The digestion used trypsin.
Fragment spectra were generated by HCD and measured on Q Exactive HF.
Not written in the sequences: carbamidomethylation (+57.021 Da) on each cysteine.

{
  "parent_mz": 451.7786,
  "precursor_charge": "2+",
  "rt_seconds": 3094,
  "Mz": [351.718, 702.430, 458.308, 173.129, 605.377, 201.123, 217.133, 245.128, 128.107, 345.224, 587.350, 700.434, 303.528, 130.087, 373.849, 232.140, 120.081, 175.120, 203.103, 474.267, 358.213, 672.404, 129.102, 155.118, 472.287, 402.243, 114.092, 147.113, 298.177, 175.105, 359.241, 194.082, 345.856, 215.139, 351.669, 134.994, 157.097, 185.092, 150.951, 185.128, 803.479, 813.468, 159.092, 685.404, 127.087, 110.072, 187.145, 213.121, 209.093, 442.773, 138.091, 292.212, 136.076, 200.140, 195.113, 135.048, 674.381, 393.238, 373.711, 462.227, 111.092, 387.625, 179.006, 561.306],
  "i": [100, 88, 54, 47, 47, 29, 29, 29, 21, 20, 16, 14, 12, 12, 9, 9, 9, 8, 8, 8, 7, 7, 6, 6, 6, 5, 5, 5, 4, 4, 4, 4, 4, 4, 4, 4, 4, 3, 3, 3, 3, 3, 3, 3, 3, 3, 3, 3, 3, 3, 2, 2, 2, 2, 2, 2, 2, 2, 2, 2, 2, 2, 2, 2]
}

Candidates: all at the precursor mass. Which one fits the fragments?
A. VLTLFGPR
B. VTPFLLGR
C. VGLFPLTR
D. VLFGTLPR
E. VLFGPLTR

Candidate B. Matches among the b and y ions: 3 for A, 11 for B, 4 for C, 3 for D and 3 for E.

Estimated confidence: 99%
Marked peaks: 351.72 = y6²⁺; 702.43 = y6; 458.31 = y4; 173.13 = a2; 605.38 = y5; 201.12 = b2; 217.13 = internal PF-CO; 245.13 = internal PF; 345.22 = y3; 232.14 = y2; 120.08 = immonium F; 175.12 = y1; 358.21 = internal PFL; 402.24 = y7²⁺; 298.18 = b3; 803.48 = y7; 685.40 = y6-NH3; 442.77 = precursor-H2O²⁺; 393.24 = y7-H2O²⁺